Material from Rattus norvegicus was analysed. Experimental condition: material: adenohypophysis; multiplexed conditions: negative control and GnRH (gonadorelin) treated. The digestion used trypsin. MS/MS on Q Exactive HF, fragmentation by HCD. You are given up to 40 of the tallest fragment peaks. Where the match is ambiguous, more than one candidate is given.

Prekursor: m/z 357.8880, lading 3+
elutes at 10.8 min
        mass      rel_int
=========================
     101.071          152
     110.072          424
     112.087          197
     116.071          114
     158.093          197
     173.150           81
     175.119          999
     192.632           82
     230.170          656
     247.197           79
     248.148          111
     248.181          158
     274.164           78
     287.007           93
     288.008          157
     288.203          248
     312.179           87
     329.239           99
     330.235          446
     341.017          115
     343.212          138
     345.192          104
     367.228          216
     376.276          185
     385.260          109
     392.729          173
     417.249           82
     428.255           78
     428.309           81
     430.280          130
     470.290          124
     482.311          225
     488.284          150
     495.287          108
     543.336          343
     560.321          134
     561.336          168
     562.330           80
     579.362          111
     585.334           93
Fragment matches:
mz,ion
112.087,imm R-17
158.093,y1-17
175.119,y1
230.170,intact tag
288.203,y2
392.729,b5(2+)
417.249,y3
470.290,b2-17
488.284,y4
585.334,y5
Likeliest peptide: (tmt)-RTPAEIR (0.99)
Mods: a TMT 6/10/11-plex tag on the N-terminus
Calculated monoisotopic mass: 1070.6399 Da
Precursor error: +2.1 ppm
Explained intensity: 39%
Species: Rattus norvegicus